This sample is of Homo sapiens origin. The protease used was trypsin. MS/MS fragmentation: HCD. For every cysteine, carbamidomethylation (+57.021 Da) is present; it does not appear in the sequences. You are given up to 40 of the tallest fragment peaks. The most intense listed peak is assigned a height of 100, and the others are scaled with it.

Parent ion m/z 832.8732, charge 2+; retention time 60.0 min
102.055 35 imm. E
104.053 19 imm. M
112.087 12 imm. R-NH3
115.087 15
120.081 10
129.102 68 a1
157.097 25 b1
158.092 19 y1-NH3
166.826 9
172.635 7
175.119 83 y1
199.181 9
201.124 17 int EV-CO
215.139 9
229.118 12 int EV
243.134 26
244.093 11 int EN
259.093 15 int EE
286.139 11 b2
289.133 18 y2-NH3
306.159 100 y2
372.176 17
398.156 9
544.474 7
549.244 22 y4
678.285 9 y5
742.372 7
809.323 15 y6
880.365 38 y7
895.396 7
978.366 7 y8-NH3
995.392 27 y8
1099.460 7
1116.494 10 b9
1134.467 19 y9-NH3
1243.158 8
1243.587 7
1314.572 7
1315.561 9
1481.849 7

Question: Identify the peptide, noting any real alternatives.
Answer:
1. (carb)-IEEVRDAMENEMR | near certain